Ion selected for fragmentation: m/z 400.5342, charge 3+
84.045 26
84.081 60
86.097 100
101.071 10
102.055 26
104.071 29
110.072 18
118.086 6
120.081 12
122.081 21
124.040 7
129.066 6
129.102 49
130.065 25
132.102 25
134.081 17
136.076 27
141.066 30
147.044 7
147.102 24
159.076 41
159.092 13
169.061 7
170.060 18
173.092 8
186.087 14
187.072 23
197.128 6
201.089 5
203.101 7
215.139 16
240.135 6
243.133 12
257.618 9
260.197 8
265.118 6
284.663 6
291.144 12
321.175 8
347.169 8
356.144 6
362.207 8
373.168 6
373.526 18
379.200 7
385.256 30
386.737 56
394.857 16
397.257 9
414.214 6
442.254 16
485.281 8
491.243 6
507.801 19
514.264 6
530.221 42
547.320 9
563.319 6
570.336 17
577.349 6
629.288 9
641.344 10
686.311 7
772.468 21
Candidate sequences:
1. KEDWPM[+15.9949]HKL (confidence 99%)
Chemical formula: C54H82N14O15S | Intensity explained: 32% | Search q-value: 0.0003 | Source protein: N-lysine methyltransferase SMYD2 (SMYD2, Q9NRG4) | Position in protein: 80-88 | Observed mass: 1198.581 Da
Peak identities:
* 84.045 = Imm-E-H2O
* 84.081 = Imm-K-NH3
* 86.097 = Imm-L/I
* 102.055 = Imm-E
* 110.072 = Imm-H
* 132.102 = y1+
* 159.092 = Imm-W
* 240.135 = b2-H2O+
* 260.197 = y2+
* 321.175 = y5++
* 356.144 = b3-NH3+
* 373.168 = b3+
* 379.200 = precursor-CH4SO+++
* 394.857 = precursor-NH3+++
* 397.257 = y3+
* 414.214 = y6++
* 577.349 = y5-CH4SO+
* 641.344 = y5+

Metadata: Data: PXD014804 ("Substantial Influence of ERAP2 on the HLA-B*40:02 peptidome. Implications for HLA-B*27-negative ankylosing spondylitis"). The sample is from Homo sapiens. Sample details: strain: HMy2.C1R transfected with HLA-B*40:02; material: B lymphoblastoid cells; extract: HLA class I-bound peptides (W6/32 immunoaffinity, acid elution). Data were acquired on peptides that had not been treated with a protease. Spectra were recorded on Q Exactive using HCD fragmentation.